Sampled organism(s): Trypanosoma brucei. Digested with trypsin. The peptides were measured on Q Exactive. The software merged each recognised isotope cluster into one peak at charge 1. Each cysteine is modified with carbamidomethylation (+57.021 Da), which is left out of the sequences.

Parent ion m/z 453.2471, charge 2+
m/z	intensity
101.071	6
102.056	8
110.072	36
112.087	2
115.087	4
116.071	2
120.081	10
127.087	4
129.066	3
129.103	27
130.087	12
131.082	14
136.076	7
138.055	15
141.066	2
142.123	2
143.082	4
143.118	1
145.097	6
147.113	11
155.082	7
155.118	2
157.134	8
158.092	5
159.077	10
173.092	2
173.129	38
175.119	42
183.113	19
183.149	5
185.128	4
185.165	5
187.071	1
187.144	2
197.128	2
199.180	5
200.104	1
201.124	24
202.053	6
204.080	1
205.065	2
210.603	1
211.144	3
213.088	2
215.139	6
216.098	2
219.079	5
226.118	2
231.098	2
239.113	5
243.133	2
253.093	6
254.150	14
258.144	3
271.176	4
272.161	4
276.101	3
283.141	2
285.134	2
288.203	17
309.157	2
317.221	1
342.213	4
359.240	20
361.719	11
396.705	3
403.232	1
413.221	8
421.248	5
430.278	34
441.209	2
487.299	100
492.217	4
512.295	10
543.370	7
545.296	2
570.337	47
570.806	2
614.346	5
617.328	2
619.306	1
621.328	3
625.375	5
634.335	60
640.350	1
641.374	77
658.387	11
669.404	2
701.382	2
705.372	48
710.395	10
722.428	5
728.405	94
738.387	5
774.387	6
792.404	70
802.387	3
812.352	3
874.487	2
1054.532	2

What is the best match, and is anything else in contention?
#1 ISAM[Oxidation]GAAIR (0.99)

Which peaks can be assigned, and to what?
175.119: y1, 288.203: y2, 359.240: y3, 430.278: y4, 487.299: y5, 634.335: y6, 705.372: y7, 792.404: y8, 396.705: y8^2+, 201.124: b2, 272.161: b3, 158.092: y1-NH3, 271.176: y2-NH3, 342.213: y3-NH3, 570.337: y6-CH4SO, 309.157: y6-NH3^2+, 641.374: y7-CH4SO, 728.405: y8-CH4SO, 774.387: y8-H2O, 183.113: b2-H2O, 254.150: b3-H2O, 173.129: a2, 421.248: prec-CH4SO^2+, 101.071: GA-CO internal, 115.087: AA-CO internal, 129.066: GA internal, 131.082: SA-CO internal, 141.066: SA-H2O internal, 143.082: AA internal, 157.134: AI-CO internal, 159.077: SA internal, 185.128: AI internal, 200.104: GAA internal, 205.065: M[Oxidation]G internal, 219.079: AM[Oxidation] internal, 276.101: AM[Oxidation]G internal, 112.087: immonium R-NH3

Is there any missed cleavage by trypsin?
Zero.

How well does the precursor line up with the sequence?
The computed m/z is 453.2473; the error is therefore -0.4 ppm.